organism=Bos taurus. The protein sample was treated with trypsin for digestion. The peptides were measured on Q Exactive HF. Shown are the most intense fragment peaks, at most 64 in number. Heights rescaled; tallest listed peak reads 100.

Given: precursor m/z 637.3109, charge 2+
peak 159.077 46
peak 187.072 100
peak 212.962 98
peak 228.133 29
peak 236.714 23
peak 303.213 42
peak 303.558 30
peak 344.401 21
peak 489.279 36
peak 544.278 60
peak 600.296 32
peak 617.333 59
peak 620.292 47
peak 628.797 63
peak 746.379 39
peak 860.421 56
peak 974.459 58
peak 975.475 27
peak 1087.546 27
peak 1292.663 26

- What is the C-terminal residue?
  It is lysine (K).

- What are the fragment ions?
  * 303.213 = y2 +RK
* 489.279 = y4 +GE
* 617.333 = y5 +Q
* 746.379 = y6 +E
* 860.421 = y7 +N
* 974.459 = y8 +N
* 1087.546 = y9 +L
* 544.278 = y9++
* 187.072 = b2 +GE
* 159.077 = a2
* 628.797 = precursor-NH3++
* 228.133 = internal-LN

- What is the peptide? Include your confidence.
  GELNNEQGERK
Certainty: secure, 99%

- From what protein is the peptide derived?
  Sodium/potassium-transporting ATPase subunit beta (ATP1B1, G3MWR4), residues 137 to 147.

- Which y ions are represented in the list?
  y2, y4, y5, y6, y7, y8 and y9.